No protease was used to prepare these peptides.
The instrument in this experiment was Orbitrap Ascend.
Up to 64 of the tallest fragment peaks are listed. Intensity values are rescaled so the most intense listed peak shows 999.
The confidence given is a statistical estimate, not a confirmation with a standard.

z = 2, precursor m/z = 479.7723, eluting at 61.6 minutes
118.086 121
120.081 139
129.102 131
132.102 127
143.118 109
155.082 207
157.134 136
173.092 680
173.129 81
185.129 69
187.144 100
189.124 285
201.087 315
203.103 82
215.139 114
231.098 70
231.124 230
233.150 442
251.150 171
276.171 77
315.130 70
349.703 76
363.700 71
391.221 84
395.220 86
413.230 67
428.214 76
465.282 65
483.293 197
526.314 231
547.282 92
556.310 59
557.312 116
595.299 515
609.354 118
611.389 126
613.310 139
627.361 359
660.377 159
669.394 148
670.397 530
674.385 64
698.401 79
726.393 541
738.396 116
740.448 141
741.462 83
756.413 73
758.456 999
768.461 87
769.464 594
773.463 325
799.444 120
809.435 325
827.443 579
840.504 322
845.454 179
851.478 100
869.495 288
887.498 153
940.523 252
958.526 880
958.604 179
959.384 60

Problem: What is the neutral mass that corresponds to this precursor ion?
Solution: That works out to 957.530 Da: (m/z − 1.00728) × 2.

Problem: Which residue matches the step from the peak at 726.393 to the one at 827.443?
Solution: Between the peaks lies a gap of 101.050, matching threonine (T), for which the residue mass is 101.048.

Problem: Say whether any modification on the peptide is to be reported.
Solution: Modifications to report: none.

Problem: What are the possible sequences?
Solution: AEFKHLTL (prob. 0.99)

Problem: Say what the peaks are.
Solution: 132.102 is y1, 233.150 is y2, 483.293 is y4, 611.389 is y5, 758.456 is y6, 887.498 is y7, 201.087 is b2, 613.310 is b5, 726.393 is b6, 363.700 is b6(2+), 827.443 is b7, 215.139 is y2-H2O, 465.282 is y4-H2O, 740.448 is y6-H2O, 869.495 is y7-H2O, 595.299 is b5-H2O, 809.435 is b7-H2O, 173.092 is a2, 698.401 is a6, 799.444 is a7, 251.150 is internal-HL, 276.171 is internal-FK, 413.230 is internal-FKH, 526.314 is internal-FKHL, 120.081 is imm F

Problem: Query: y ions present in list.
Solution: y1, y2, y4, y5, y6 and y7.

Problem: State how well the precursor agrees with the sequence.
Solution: Theoretical m/z 479.7715; mass error +1.8 ppm.